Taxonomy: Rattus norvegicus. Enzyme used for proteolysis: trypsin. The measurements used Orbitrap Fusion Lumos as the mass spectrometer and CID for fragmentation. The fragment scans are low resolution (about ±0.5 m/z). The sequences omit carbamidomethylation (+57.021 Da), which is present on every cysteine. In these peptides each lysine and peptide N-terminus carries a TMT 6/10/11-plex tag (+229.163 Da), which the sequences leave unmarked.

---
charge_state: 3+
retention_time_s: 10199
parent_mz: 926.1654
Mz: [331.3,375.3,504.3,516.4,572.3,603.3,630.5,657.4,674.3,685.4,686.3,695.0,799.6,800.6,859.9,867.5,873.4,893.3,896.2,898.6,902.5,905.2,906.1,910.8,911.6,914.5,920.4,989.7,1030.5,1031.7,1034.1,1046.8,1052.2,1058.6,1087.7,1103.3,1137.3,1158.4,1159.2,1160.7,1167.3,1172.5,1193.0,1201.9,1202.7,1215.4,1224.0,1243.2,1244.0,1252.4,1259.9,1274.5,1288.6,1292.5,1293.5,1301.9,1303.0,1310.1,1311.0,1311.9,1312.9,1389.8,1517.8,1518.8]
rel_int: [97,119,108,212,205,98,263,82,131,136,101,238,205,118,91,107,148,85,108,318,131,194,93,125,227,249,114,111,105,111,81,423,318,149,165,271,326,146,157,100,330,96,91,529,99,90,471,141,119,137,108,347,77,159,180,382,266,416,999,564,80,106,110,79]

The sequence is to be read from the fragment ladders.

The neutral mass calculated from the precursor m/z 926.1654 and charge 3+ is 2775.474 Da.

y-ion ladder, read starting at the C-terminus, from H2O plus a proton (19.018):
y ion 375.3: +356.3 = an unassigned stretch
y ion 504.3: +129.0 = E
y ion 603.3: +99.0 = V
y ion 674.3: +71.0 = A
y ion 1031.7: +357.4 = K(+229.16)
y ion 1160.7: +129.0 = E
y ion 1259.9: +99.2 = V
Intact peptide (MH+) less the final y ion: 1516.6 = an unassigned stretch

b series, N-terminal end first, starting from the mass of a proton (1.007):
b1 331.3: +330.3 = T with the terminal +229.16
b3 572.3: +241.0 = a gap, perhaps L/I + Q
b4 685.4: +113.1 = L/I
b5 799.6: +114.2 = N
b6 898.6: +99.0 = V
b7 1058.6: +160.0 = C(+57.02)
b8 1172.5: +113.9 = N

The complement of y 1259.9 lies 345.1 from b 1172.5: an unassigned stretch

These singly charged ions give only part of the sequence: T{241.0}LNVCN{345.1}VEKAVE{356.3}. Each L may be isoleucine.

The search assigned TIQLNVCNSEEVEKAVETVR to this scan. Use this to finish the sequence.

- IQ: calculated 241.143, observed 241.0
- SEE: calculated 345.117, observed 345.1
- TVR: calculated 356.217, observed 356.3
Whole peptide: calculated 2775.484 Da, measured 2775.474.

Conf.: 0.99
Peak assignments: 331.3 (b1), 375.3 (y3), 504.3 (y4), 516.4 (y7^2), 572.3 (b3), 603.3 (y5), 630.5 (y9^2 or b9^2), 657.4 (y6-NH3 or a4), 674.3 (y6), 685.4 (b4), 695.0 (y10^2 or b10^2), 799.6 (b5), 800.6 (b5 M+1), 859.9 (y13^2), 873.4 (b13^2), 898.6 (b6), 920.4 (precursor-H2O^3), 989.7 (y15^2), 1031.7 (y7), 1046.8 (y16^2), 1052.2 (b14^2), 1058.6 (b7), 1087.7 (b15^2), 1103.3 (y17^2), 1137.3 (b16^2), 1160.7 (y8), 1167.3 (y18^2), 1172.5 (b8), 1201.9 (b17^2), 1224.0 (y19^2), 1243.2 (b18-H2O^2), 1252.4 (b18^2), 1259.9 (y9), 1301.9 (b19^2), 1517.8 (b11 or y11)